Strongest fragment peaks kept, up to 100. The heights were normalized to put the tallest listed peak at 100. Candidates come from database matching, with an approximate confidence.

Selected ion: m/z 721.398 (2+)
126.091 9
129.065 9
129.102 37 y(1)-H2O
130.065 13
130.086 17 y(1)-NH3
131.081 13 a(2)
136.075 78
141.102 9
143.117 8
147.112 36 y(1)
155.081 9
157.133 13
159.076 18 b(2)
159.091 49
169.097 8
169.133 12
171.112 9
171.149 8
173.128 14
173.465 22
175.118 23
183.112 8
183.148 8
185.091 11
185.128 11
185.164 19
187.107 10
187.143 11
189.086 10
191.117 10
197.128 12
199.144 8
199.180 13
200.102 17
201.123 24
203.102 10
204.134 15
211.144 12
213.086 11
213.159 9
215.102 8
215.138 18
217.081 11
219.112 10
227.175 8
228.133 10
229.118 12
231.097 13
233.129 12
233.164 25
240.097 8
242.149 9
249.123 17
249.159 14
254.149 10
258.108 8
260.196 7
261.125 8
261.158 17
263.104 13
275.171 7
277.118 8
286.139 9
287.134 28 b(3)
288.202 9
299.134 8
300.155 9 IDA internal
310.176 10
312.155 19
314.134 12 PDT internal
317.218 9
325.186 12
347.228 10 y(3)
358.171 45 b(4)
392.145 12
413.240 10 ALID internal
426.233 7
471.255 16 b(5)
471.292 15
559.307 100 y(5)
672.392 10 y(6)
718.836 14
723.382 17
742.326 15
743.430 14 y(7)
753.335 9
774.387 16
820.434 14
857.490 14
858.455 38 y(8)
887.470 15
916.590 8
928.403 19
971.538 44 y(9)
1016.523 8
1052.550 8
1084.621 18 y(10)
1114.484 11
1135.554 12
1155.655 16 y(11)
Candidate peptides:
1. SAQALIDAIPDTVK	0.99
Mods: none | Explained intensity: 31% | Bond coverage: 10 of 13 | Order taken from the database: S1-A2, P10-D11, T12-V13

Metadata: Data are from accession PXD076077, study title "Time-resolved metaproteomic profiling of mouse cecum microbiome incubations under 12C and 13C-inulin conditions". Digestion enzyme: trypsin. Instrument = Orbitrap Fusion; fragmentation = HCD.